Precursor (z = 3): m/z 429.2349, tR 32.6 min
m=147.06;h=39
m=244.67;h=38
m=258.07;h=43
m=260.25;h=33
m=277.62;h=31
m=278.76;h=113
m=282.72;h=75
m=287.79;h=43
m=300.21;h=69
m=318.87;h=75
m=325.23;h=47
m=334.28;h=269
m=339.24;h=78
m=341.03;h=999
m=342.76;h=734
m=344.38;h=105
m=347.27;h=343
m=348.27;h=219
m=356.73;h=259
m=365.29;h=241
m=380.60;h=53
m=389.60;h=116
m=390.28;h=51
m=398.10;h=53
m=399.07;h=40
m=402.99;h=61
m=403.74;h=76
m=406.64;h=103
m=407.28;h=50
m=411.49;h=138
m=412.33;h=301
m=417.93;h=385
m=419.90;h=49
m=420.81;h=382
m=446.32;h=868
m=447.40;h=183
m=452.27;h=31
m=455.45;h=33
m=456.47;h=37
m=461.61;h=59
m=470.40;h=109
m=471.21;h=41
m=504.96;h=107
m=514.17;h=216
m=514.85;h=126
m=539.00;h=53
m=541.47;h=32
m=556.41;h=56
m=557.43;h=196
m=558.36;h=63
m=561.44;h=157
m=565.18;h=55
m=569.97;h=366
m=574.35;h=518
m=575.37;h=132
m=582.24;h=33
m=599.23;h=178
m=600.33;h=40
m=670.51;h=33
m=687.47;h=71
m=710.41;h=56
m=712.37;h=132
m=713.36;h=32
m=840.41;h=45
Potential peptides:
1. FGHEQLQVSIK - 99%
Backbone bonds with an ion: 8 of 10
Measured neutral mass: 1284.683 Da
Residues the ladder does not order: H3-Q5
Fragment ions: 446.32 is y4; 574.35 is y5; 420.81 is b7++; 569.97 is y10++; 347.27 is y3; 356.73 is b6++; 514.17 is b9++; 447.40 is y4 M+1; 599.23 is b5; 561.44 is b10-H2O++ or y10-NH3++; 575.37 is y5 M+1; 712.37 is b6; 278.76 is y5-H2O++; 470.40 is b8++; 504.96 is b9-H2O++; 344.38 is y6++; 687.47 is y6; 300.21 is b5++; 556.41 is y5-H2O; 840.41 is b7; 287.79 is y5++; 600.33 is b5 M+1; 147.06 is y1; 582.24 is b5-NH3; 260.25 is y2; 541.47 is y9++; 713.36 is b6 M+1

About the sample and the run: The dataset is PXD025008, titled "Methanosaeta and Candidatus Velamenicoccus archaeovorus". Recorded for this sample: run type: fraction series; organism: Methanosaeta and Candidatus Velamenicoccus archaeovorus (enrichment culture); material: cells; medium: methanogenic medium with limonene as carbon source; extract: 10 000 S pellet (10kS cells); fraction: gel slice 02. The sample was digested using trypsin. Data were collected with CID fragmentation on LTQ Orbitrap Velos. Fragment tolerance: 0.5 m/z.